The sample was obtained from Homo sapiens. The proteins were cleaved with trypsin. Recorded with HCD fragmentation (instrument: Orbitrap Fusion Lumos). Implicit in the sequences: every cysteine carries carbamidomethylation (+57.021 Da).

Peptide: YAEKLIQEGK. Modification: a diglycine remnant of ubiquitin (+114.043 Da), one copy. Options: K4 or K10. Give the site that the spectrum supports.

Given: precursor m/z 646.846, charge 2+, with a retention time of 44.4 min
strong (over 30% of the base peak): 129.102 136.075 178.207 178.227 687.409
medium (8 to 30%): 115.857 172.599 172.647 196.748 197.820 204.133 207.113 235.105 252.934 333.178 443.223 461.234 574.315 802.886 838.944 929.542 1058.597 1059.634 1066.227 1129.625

What is seen for y2+ at 204.133, y5+ at 574.315 and y6+ at 687.409 fits K4 and does not fit K10. K4 carries the modification: YAEK(gg)LIQEGK.

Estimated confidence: 0.99
Matched peaks: 204.13 y2+, 333.18 y3+, 461.23 y4+, 574.32 y5+, 687.41 y6+, 929.54 y7+, 1058.60 y8+, 1129.63 y9+, 235.11 b2+, 129.10 y1-H2O+, 443.22 y4-H2O+, 207.11 a2+, 136.08 imm Y